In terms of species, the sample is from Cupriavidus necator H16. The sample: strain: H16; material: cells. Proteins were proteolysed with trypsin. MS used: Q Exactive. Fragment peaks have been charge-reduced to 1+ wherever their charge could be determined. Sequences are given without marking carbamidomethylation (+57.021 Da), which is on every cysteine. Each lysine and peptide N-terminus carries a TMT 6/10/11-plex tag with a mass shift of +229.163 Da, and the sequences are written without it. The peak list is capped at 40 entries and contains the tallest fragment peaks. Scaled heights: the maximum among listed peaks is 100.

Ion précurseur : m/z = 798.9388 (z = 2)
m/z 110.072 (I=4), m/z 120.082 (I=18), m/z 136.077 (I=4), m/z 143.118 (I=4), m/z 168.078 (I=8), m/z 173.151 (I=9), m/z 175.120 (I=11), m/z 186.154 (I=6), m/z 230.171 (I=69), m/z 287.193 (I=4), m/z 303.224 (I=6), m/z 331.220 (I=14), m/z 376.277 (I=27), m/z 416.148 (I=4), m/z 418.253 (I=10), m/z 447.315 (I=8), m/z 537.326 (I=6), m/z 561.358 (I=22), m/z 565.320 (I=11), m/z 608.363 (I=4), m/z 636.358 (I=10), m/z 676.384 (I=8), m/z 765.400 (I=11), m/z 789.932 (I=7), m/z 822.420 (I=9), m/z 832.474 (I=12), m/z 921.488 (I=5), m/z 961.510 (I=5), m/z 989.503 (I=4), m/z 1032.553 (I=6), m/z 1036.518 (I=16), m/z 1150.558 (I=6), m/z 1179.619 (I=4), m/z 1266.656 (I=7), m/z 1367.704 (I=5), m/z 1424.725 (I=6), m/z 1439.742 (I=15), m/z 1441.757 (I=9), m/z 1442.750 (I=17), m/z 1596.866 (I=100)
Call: TSFAEGVDNAK
Reliability: confident, 99%
Formula: C64[13C]8H115N15[15N]2O23 | Theoretical neutral mass: 1595.8561 Da | Intensity explained: 79% | Bond coverage: 10 of 10 | From protein: Phasin (phaP1, Q0KBV4) | Order not shown by the fragments: none
Fragment matches:
m/z 110.072 (I=4) = unassigned, m/z 120.082 (I=18) = imm(F), m/z 136.077 (I=4) = unassigned, m/z 143.118 (I=4) = unassigned, m/z 168.078 (I=8) = unassigned, m/z 173.151 (I=9) = unassigned, m/z 175.120 (I=11) = unassigned, m/z 186.154 (I=6) = unassigned, m/z 230.171 (I=69) = intact tag, m/z 287.193 (I=4) = unassigned, m/z 303.224 (I=6) = a1, m/z 331.220 (I=14) = b1, m/z 376.277 (I=27) = y1, m/z 416.148 (I=4) = unassigned, m/z 418.253 (I=10) = b2, m/z 447.315 (I=8) = y2, m/z 537.326 (I=6) = a3, m/z 561.358 (I=22) = y3, m/z 565.320 (I=11) = b3, m/z 608.363 (I=4) = a4, m/z 636.358 (I=10) = b4, m/z 676.384 (I=8) = y4, m/z 765.400 (I=11) = b5, m/z 789.932 (I=7) = precursor-H2O²⁺, m/z 822.420 (I=9) = b6, m/z 832.474 (I=12) = y6, m/z 921.488 (I=5) = b7, m/z 961.510 (I=5) = y7, m/z 989.503 (I=4) = unassigned, m/z 1032.553 (I=6) = y8, m/z 1036.518 (I=16) = b8, m/z 1150.558 (I=6) = b9, m/z 1179.619 (I=4) = y9, m/z 1266.656 (I=7) = y10, m/z 1367.704 (I=5) = unassigned, m/z 1424.725 (I=6) = unassigned, m/z 1439.742 (I=15) = unassigned, m/z 1441.757 (I=9) = unassigned, m/z 1442.750 (I=17) = unassigned, m/z 1596.866 (I=100) = precursor